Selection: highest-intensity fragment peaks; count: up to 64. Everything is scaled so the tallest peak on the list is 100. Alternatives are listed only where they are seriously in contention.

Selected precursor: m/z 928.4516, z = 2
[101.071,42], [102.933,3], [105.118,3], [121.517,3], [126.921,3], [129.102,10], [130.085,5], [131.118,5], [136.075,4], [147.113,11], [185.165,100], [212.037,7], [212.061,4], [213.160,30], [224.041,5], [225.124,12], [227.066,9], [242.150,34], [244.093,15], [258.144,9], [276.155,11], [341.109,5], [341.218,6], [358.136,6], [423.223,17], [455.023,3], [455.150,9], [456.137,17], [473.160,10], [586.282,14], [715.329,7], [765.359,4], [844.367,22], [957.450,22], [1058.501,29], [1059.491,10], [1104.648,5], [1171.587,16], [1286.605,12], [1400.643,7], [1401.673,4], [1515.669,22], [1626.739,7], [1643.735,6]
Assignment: VIQDNDLTLEEYFEK - secure
Theoretical neutral mass: 1854.8887 Da | Intensity explained: 80% | Backbone bonds with an ion: 13 of 14 | Source protein: Putative carboxypeptidase YodJ (yodJ, O34866) | Position in protein: 255-269 | Taxon: Bacillus subtilis
Labelled peaks: 101.07 (imm. Q), 129.10 (y1-H2O), 130.09 (y1-NH3), 136.08 (imm. Y), 147.11 (y1), 185.17 (a2), 213.16 (b2), 242.15 (IQ internal), 244.09 (QD internal), 258.14 (y2-H2O), 276.16 (y2), 341.22 (b3), 358.14 (QDN internal), 423.22 (y3), 473.16 (QDND internal), 586.28 (y4), 715.33 (y5), 844.37 (y6), 957.45 (y7), 1058.50 (y8), 1171.59 (y9), 1286.61 (y10), 1400.64 (y11), 1515.67 (y12), 1643.74 (y13)

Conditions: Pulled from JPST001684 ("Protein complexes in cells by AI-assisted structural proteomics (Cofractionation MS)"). The sample was sourced from Bacillus subtilis subsp. subtilis str. 168. The sample: strain: 168. The enzyme used for digestion was trypsin. Instrument = Q Exactive.